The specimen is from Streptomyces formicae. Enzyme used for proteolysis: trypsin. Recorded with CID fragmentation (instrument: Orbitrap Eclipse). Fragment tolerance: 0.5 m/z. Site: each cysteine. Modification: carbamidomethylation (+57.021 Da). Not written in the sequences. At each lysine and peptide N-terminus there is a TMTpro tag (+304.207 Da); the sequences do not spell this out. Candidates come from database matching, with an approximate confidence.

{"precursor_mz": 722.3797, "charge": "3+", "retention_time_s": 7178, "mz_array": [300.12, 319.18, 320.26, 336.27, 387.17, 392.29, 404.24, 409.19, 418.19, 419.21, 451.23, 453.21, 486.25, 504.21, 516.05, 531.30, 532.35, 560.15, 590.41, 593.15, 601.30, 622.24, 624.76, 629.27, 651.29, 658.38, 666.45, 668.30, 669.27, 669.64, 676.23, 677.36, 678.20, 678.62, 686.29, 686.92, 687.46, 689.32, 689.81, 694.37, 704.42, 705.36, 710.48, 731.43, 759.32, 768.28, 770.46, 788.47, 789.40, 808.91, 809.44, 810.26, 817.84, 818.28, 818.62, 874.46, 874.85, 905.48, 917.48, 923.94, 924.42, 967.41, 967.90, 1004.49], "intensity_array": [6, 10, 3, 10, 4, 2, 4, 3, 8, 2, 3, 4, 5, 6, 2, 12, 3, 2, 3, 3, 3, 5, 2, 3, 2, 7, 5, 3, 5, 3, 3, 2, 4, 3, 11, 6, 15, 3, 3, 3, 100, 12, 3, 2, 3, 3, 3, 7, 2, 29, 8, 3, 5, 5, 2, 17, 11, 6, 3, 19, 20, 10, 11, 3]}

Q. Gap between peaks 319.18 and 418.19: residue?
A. A difference of 99.01 is observed; it matches valine (V), residue mass 99.07.

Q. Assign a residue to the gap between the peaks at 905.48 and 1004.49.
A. A residue mass of 99.07, that of valine (V), matches the observed gap of 99.01.

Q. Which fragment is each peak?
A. 319.18 [y3 +SGR] | 418.19 [y4 +V] | 531.30 [y5 +L] | 731.43 [y7 +TV] | 917.48 [y9 +EG] | 404.24 [b1 +V] | 590.41 [b3 +SV] | 905.48 [b6 +DAE] | 1004.49 [b7 +V] | 624.76 [b9++ +DE] | 689.32 [b10++ +E] | 874.46 [b14++] | 924.42 [b15++ +V] | 967.90 [b16++ +S] | 770.46 [y8-H2O] | 686.29 [y13-H2O++] | 687.46 [b4-H2O] | 808.91 [b13-H2O++] | 419.21 [y4 13C] | 532.35 [y5 13C]

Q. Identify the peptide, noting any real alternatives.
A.
1. VSVDAEVDEEGTVLVSGR, probability 0.99

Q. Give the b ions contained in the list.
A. b1, b3, b6, b7, b9, b10, b14, b15 and b16.